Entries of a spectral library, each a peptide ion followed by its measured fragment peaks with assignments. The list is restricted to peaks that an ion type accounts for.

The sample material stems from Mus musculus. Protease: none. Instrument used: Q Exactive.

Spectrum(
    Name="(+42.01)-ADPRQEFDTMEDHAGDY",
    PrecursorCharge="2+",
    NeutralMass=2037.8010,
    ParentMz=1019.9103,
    msms=[(110.0713, 16, "imm. H"), (120.0808, 5, "imm. F"), (136.0755, 2, "imm. Y"), (209.1033, 3, "int(HA)"), (253.0931, 2, "int(DH)"), (254.1611, 2, "int(PR)"), (381.1486, 2, "int(DHAG)"), (511.2613, 2, "int(PRQE)"), (562.2242, 7, "y5"), (677.2485, 4, "y6"), (773.3559, 10, "int(PRQEFD)"), (1001.4308, 3, "b8"), (1038.3781, 3, "y9"), (1102.4706, 2, "b9"), (1362.5630, 2, "b11"), (1477.5835, 7, "b12"), (1586.6516, 6, "a13"), (1614.6401, 8, "b13"), (1685.6729, 6, "b14"), (1742.6923, 3, "b15"), (1792.7178, 15, "y15-H2O"), (1810.7292, 100, "y15")]
)
Estimated probability: 99%